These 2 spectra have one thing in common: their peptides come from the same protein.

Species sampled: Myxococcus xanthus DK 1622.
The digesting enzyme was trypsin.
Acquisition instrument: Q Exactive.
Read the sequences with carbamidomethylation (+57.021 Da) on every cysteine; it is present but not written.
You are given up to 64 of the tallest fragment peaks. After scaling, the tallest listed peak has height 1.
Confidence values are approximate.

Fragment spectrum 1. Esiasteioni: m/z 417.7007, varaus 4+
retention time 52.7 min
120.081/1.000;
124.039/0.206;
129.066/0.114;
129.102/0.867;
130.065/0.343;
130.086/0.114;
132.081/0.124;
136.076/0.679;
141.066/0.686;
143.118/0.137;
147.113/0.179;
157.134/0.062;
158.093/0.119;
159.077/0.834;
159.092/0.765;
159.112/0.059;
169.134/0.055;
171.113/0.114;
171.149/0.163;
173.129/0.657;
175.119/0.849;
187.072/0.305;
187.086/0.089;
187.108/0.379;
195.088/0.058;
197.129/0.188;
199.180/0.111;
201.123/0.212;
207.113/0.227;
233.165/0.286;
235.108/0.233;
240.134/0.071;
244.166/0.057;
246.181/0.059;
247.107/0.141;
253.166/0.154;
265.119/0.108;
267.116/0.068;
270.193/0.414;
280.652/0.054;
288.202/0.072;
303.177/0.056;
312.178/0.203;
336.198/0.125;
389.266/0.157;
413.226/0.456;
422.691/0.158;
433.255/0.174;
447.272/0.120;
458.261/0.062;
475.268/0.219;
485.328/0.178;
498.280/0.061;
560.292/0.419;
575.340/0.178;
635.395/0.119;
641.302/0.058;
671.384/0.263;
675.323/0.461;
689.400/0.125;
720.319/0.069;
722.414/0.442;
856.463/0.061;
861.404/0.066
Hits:
1) GESLKEYWDFTHR - 99%
Ions assigned:
- y1, 175.119
- y2, 312.178
- y3, 413.226
- y3^2+, 207.113
- y4, 560.292
- y4^2+, 280.652
- y5, 675.323
- y6, 861.404
- y9^2+, 641.302
- b2, 187.072
- y1-NH3, 158.093
- y6-NH3^2+, 422.691
- a2, 159.077
- internal-SL-CO, 173.129
- internal-SL, 201.123
- internal-ESLK, 458.261
- immonium F, 120.081
- immonium Y, 136.076
- immonium W, 159.092

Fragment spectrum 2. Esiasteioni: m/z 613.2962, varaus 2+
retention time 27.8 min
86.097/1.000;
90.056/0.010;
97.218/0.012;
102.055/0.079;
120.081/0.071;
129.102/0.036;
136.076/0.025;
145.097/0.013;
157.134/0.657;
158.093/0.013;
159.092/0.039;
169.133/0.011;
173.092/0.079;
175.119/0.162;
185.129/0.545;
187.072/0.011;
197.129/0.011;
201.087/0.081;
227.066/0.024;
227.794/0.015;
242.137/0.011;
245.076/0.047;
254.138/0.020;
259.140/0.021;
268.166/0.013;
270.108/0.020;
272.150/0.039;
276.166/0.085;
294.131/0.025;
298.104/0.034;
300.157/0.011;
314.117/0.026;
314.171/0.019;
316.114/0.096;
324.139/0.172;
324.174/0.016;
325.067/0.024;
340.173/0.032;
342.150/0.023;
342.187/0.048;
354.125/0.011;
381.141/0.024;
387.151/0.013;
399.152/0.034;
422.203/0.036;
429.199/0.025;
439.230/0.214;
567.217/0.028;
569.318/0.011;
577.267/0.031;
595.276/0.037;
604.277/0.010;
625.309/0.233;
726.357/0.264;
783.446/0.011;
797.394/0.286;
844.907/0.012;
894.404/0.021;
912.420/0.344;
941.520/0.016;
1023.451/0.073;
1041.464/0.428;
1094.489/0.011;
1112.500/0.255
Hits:
1) LAEDATWYTR - 99%
Ions assigned:
- y1, 175.119
- y2, 276.166
- y3, 439.230
- y4, 625.309
- y5, 726.357
- y6, 797.394
- y7, 912.420
- y8, 1041.464
- y9, 1112.500
- b2, 185.129
- b3, 314.171
- b4, 429.199
- y1-NH3, 158.093
- y2-NH3, 259.140
- y3-NH3, 422.203
- y7-H2O, 894.404
- y8-H2O, 1023.451
- y9-H2O, 1094.489
- a2, 157.134
- internal-AT-CO, 145.097
- internal-AT, 173.092
- internal-DA, 187.072
- internal-AE, 201.087
- internal-ED-H2O, 227.066
- internal-ED, 245.076
- internal-AED-H2O, 298.104
- internal-AED, 316.114
- internal-AEDA, 387.151
- immonium L/I, 86.097
- immonium E, 102.055
- immonium Y, 136.076
- immonium W, 159.092

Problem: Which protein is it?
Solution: Adenosylhomocysteinase (ahcY, Q1CY84).

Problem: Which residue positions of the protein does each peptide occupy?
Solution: GESLKEYWDFTHR (109-121), LAEDATWYTR (181-190).

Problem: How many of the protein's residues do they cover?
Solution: 5% coverage, from 23 of 476 residues.